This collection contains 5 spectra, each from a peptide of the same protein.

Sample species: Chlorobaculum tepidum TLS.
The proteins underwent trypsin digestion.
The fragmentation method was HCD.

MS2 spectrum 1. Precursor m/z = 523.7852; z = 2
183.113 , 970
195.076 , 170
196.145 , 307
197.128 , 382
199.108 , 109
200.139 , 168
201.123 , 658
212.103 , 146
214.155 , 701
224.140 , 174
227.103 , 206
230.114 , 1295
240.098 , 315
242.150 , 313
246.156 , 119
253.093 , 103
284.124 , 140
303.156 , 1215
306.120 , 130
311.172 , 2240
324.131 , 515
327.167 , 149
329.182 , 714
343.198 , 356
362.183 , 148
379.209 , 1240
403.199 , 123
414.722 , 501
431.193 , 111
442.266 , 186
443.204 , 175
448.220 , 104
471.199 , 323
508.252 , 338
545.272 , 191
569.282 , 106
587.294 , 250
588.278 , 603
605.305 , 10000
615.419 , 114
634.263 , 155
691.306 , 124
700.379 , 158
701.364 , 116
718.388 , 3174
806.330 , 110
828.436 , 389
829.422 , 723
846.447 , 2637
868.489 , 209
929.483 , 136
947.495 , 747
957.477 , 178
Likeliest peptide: VTQLPEGFR, confident, 99%
Assigned peaks: b2-H2O 183.113 | int(PE-CO) 199.108 | b2 201.123 | int(TQ-H2O) 212.103 | int(QL-CO) 214.155 | int(PE) 227.103 | int(TQ) 230.114 | int(QL) 242.150 | int(PEG) 284.124 | y5^2 303.156 | b3-H2O 311.172 | b3 329.182 | int(TQL) 343.198 | y3-NH3 362.183 | y3 379.209 | y7-H2O^2 414.722 | int(PEGF) 431.193 | b4 442.266 | y4 508.252 | y5-H2O 587.294 | y5-NH3 588.278 | y5 605.305 | y6-H2O 700.379 | y6-NH3 701.364 | y6 718.388 | y7-H2O 828.436 | y7-NH3 829.422 | y7 846.447 | y8-H2O 929.483 | y8 947.495

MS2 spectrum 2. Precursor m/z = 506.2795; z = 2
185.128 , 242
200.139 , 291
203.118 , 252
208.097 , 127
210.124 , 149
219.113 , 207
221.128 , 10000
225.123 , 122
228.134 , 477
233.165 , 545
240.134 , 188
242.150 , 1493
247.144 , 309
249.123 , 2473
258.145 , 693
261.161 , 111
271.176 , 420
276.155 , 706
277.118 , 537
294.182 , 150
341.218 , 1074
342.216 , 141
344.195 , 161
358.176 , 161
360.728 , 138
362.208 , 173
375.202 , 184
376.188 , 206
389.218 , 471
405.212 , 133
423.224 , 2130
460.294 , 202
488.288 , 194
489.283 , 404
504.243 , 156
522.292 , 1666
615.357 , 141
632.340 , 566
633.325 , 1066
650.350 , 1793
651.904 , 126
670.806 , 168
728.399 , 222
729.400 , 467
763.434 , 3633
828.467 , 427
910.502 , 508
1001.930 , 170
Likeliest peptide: TFIQVFEK, confident, 99%
Assigned peaks: int(QV-CO) 200.139 | a2 221.128 | int(QV) 228.134 | int(FI-CO) 233.165 | int(IQ) 242.150 | int(VF) 247.144 | b2 249.123 | y2-H2O 258.145 | int(FI) 261.161 | y2 276.155 | int(FE) 277.118 | int(IQV) 341.218 | b3-H2O 344.195 | int(VFE-H2O) 358.176 | b3 362.208 | int(QVF) 375.202 | int(VFE) 376.188 | int(FIQ) 389.218 | y3-H2O 405.212 | y3 423.224 | int(FIQV) 488.288 | int(QVFE) 504.243 | y4 522.292 | y5-H2O 632.340 | y5-NH3 633.325 | y5 650.350 | y6 763.434 | y7 910.502

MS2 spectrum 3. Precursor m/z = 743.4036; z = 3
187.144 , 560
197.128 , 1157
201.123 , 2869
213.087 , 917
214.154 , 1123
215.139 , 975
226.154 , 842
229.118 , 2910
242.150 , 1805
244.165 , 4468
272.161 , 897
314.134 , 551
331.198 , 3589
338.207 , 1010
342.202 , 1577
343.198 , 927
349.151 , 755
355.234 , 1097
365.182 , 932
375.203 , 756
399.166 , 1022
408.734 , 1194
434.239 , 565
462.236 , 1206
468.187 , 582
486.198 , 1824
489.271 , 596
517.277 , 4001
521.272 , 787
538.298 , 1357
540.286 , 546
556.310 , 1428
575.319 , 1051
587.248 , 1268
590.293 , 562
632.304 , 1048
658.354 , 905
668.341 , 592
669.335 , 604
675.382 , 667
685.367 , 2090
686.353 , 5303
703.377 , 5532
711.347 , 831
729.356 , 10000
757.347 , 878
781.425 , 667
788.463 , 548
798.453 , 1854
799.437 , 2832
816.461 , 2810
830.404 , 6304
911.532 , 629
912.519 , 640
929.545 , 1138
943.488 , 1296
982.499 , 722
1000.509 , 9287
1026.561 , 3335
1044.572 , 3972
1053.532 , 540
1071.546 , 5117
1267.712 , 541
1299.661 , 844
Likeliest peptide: QLLSNFLIDIAGITPDWSPK, confident, 99%
Assigned peaks: int(IT-CO) 187.144 | int(IT-H2O) 197.128 | int(LS) 201.123 | int(PD) 213.087 | a2 214.154 | int(IT) 215.139 | y2-H2O 226.154 | int(ID) 229.118 | b2 242.150 | y2 244.165 | int(GIT) 272.161 | int(TPD) 314.134 | y3 331.198 | b3-NH3 338.207 | int(LID) 342.202 | int(AGIT) 343.198 | int(SNF) 349.151 | b3 355.234 | y6^2 365.182 | int(NFL) 375.203 | int(PDW) 399.166 | int(LSNF) 462.236 | int(PDWS) 486.198 | int(FLID) 489.271 | y4 517.277 | b5-H2O 538.298 | b5 556.310 | y5 632.304 | a6 675.382 | b6-H2O 685.367 | b6-NH3 686.353 | b6 703.377 | y6-H2O 711.347 | y6 729.356 | a7 788.463 | b7-H2O 798.453 | b7-NH3 799.437 | b7 816.461 | y7 830.404 | b8-H2O 911.532 | b8-NH3 912.519 | b8 929.545 | y8 943.488 | y9-H2O 982.499 | y9 1000.509 | b9-H2O 1026.561 | b9 1044.572 | y10-H2O 1053.532 | y10 1071.546 | b12-H2O 1267.712 | y12 1299.661

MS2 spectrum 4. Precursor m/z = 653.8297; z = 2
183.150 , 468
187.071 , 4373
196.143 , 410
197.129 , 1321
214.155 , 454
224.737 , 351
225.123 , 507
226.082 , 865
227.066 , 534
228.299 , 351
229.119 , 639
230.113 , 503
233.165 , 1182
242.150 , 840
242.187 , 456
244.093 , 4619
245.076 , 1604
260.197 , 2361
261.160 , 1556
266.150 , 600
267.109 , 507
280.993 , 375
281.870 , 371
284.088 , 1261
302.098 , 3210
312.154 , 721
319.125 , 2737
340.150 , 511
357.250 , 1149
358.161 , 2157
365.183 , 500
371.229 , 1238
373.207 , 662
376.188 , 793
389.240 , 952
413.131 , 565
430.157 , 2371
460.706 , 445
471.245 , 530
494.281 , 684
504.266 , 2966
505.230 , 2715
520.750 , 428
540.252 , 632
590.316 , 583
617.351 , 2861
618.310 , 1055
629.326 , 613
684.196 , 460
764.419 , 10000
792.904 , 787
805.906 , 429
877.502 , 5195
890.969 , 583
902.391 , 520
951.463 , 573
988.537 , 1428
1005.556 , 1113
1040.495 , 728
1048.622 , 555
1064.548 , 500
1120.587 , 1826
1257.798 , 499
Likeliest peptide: DADQIFIDELK, confident, 99%
Assigned peaks: b2 187.071 | int(QI-CO) 214.155 | int(DE-H2O) 227.066 | int(ID) 229.119 | int(IF-CO) 233.165 | int(QI) 242.150 | y2-H2O 242.187 | int(DQ) 244.093 | int(DE) 245.076 | y2 260.197 | int(IF) 261.160 | b3-H2O 284.088 | b3 302.098 | int(IDE-H2O) 340.150 | int(IDE) 358.161 | y3-H2O 371.229 | int(FID) 376.188 | y3 389.240 | b4-NH3 413.131 | b4 430.157 | int(IDEL) 471.245 | y8-H2O^2 494.281 | y4 504.266 | int(FIDE) 505.230 | y5 617.351 | y6 764.419 | y7 877.502 | y8-NH3 988.537 | y8 1005.556 | y9 1120.587

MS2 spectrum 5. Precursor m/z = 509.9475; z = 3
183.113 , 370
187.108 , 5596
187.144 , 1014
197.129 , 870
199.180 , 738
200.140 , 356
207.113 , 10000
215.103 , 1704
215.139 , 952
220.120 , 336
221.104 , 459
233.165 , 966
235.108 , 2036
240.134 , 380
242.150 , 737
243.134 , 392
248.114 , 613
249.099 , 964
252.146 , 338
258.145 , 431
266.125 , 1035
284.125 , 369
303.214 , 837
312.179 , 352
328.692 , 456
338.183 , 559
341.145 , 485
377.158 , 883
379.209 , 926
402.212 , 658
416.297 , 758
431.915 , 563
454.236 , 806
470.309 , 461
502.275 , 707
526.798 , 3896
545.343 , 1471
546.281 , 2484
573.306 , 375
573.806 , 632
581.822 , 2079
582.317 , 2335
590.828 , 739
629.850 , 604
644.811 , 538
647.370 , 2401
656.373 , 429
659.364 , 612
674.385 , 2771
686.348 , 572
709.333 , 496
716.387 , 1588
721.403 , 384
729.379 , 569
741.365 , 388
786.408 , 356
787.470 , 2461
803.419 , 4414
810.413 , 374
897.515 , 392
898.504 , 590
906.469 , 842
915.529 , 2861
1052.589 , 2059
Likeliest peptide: SFIQHQIEEIKR, confident, 99%
Assigned peaks: y3-NH3^2 200.140 | a2 207.113 | int(IE-CO) 215.139 | b2 235.108 | int(IQ) 242.150 | int(IE) 243.134 | int(QH) 266.125 | y2 303.214 | y5-H2O^2 328.692 | int(IQH) 379.209 | y3 416.297 | y10^3 431.915 | y8^2 526.798 | y4 545.343 | y9-H2O^2 581.822 | y9-NH3^2 582.317 | y9^2 590.828 | y10^2 647.370 | y5-H2O 656.373 | y5 674.385 | b6 741.365 | y6 787.470 | y7-H2O 897.515 | y7-NH3 898.504 | y7 915.529 | y8 1052.589

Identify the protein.
GMP synthase [glutamine-hydrolyzing] (guaA, Q8KFZ5).

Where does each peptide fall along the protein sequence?
VTQLPEGFR (139-147), QLLSNFLIDIAGITPDWSPK (188-207), SFIQHQIEEIKR (208-219), TFIQVFEK (309-316), DADQIFIDELK (417-427).

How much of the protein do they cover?
60 of 516 residues (12%).